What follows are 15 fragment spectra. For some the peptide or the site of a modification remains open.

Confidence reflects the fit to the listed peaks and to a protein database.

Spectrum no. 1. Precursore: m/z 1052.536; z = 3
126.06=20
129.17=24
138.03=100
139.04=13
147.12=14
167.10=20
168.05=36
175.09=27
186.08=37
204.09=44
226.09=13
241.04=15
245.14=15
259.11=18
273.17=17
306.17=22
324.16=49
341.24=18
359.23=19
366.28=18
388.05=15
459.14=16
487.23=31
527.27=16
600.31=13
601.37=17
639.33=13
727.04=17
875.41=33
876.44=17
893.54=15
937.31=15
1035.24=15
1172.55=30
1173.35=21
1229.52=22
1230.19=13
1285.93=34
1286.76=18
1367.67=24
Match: unidentified

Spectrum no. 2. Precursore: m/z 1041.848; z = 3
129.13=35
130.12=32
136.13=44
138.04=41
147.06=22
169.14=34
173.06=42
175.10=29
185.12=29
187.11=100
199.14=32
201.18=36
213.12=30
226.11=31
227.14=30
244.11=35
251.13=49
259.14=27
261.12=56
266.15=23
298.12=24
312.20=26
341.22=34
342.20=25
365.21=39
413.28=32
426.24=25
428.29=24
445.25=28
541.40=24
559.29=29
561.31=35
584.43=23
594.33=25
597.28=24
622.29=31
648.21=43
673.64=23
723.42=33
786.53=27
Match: none found

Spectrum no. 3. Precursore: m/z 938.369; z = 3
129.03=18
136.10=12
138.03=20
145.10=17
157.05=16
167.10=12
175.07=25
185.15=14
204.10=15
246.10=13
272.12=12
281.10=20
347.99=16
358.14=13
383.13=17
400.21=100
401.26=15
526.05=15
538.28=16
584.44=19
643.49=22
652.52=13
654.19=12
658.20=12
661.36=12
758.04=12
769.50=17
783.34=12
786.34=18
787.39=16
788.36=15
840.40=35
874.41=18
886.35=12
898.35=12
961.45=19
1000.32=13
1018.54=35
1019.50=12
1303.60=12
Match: unidentified

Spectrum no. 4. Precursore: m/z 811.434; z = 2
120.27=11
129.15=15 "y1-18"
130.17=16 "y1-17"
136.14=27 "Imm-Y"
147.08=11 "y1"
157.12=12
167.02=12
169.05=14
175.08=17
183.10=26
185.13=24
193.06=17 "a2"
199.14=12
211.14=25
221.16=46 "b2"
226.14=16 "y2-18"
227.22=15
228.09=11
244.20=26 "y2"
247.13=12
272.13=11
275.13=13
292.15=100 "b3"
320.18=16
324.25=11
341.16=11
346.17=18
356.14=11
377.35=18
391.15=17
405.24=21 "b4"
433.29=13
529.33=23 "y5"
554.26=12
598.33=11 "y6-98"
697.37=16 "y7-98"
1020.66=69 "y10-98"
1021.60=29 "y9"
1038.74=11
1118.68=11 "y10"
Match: GYALVPIIVS[+79.9663]PSTPK
Estimated confidence: 0.98
Modified residues: phosphorylation on S10
Theoretical neutral mass: 1620.8528 Da
Bonds covered: 8 of 14
Order not fixed by the main ion series: G1-Y2, I7-S10, P11-T13

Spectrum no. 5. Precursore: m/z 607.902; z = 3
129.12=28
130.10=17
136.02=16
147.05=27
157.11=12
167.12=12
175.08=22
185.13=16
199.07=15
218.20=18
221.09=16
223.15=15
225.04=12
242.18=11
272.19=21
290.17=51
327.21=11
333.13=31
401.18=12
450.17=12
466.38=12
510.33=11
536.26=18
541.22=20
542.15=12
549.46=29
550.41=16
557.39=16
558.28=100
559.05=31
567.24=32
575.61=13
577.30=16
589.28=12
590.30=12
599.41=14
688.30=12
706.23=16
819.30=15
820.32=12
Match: not identified

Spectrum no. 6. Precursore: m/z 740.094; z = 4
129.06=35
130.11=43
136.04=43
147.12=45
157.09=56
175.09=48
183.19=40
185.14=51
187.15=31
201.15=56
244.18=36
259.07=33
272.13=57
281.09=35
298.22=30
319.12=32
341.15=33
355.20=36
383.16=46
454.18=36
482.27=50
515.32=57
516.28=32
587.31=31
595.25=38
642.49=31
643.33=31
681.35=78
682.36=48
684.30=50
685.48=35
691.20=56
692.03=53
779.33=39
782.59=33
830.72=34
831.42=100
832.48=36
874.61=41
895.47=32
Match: unidentified

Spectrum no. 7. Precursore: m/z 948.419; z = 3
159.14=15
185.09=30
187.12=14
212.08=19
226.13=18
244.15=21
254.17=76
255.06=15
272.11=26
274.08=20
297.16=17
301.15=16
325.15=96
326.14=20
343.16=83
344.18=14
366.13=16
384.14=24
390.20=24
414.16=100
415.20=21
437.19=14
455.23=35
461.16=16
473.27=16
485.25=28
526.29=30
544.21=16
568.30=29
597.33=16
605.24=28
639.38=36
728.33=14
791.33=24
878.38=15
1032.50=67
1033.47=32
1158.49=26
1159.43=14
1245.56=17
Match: unassigned

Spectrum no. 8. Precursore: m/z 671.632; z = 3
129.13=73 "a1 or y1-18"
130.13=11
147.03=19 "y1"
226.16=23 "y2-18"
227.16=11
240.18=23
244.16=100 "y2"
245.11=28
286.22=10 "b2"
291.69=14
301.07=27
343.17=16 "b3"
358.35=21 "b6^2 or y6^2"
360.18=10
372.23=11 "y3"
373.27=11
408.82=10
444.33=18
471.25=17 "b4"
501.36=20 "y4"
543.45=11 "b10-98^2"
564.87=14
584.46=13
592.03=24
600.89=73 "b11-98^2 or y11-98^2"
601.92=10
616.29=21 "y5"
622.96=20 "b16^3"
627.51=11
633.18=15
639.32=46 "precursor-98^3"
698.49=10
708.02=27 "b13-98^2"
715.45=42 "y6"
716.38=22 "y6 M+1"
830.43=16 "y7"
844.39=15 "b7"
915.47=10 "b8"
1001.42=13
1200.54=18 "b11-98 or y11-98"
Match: REGKEDEAS[+79.9663]TDVDEKPK
Estimated confidence: 0.60
Other contenders: REGKEDEAST[+79.9663]DVDEKPK - 0.40
These differ only in where the modification sits.

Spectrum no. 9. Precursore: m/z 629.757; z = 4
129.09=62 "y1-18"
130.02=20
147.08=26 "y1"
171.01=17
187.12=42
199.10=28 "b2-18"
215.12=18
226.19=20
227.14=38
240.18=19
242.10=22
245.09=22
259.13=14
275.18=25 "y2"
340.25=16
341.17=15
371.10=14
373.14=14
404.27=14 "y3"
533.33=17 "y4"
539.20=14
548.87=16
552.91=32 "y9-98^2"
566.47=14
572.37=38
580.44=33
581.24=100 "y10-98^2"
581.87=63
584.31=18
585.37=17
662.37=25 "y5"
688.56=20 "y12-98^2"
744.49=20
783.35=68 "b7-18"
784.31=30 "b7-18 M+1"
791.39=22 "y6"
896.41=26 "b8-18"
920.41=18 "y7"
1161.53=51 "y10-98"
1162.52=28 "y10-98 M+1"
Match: ESDDKPEIEDVGS[+79.9663]DEEEEEKK
Estimated confidence: 0.99
Modified residues: phosphorylation on S13
Theoretical neutral mass: 2515.0011 Da
Bonds covered: 7 of 20
Order not fixed by the main ion series: E1-D14

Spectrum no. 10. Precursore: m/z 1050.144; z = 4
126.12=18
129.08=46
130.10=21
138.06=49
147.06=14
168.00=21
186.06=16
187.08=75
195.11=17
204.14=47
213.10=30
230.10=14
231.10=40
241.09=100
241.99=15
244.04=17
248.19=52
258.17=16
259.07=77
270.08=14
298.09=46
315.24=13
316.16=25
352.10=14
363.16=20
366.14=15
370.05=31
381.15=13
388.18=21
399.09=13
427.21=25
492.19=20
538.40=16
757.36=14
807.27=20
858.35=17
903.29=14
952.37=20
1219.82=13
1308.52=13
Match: no confident match

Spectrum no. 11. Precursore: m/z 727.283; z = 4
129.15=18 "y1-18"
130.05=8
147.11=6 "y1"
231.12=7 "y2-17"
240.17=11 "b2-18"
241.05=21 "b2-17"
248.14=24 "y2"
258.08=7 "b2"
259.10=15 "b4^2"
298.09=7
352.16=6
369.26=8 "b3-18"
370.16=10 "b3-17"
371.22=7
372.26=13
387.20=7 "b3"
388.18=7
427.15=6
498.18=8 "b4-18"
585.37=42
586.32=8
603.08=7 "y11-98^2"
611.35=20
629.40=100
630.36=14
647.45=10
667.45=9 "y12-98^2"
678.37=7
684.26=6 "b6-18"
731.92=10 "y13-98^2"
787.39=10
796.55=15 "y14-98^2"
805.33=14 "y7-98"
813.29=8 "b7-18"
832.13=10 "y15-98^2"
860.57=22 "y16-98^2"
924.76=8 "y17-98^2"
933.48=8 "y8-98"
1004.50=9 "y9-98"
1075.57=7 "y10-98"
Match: EKEEGEEEEGAEEEEAAKDES[+79.9663]EDTK
Estimated confidence: 0.95
Modified residues: phosphorylation on S21
Theoretical neutral mass: 2905.1034 Da
Bonds covered: 5 of 24
Order not fixed by the main ion series: E1-K2, G5-D23

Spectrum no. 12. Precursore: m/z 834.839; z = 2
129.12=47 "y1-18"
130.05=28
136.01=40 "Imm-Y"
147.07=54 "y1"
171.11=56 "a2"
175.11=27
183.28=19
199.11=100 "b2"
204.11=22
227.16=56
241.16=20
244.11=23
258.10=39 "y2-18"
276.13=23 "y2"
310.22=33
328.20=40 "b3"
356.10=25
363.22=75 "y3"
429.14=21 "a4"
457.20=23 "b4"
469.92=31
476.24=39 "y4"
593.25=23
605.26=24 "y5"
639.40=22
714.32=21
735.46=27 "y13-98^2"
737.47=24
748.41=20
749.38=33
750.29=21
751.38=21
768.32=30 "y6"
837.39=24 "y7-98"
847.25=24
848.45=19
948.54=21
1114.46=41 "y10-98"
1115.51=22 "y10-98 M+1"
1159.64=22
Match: TPEEGGYS[+79.9663]YEISEK
Estimated confidence: 0.99
Modified residues: phosphorylation on S8
Theoretical neutral mass: 1667.6604 Da
Bonds covered: 9 of 13
Order not fixed by the main ion series: T1-P2, G5-S8

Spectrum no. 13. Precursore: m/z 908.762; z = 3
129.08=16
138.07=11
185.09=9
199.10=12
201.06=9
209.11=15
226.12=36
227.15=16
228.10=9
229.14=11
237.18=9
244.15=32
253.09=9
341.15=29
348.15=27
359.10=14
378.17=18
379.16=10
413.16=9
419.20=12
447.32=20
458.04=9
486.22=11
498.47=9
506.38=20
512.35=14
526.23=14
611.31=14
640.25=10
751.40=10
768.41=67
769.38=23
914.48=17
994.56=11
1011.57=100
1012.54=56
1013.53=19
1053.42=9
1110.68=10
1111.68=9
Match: unidentified

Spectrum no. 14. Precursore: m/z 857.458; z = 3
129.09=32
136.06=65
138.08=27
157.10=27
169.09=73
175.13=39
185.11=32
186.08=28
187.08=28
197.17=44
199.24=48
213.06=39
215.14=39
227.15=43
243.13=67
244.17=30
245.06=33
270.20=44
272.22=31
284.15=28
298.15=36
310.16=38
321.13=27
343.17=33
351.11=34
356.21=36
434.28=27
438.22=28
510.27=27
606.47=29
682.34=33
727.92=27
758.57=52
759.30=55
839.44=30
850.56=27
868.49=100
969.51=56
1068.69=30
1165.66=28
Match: unassigned

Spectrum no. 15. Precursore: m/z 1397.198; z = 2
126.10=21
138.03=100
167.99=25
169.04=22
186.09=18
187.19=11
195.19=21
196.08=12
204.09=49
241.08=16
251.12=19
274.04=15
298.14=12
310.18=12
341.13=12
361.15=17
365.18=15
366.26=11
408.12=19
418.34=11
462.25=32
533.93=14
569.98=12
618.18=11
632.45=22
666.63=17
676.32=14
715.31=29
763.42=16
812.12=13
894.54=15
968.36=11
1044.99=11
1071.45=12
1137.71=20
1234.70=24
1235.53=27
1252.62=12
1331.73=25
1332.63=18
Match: none found

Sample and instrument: Species of origin: Mus musculus. Data were collected on Orbitrap Fusion Lumos. Fragments were measured at unit resolution, so match them within 0.5 m/z.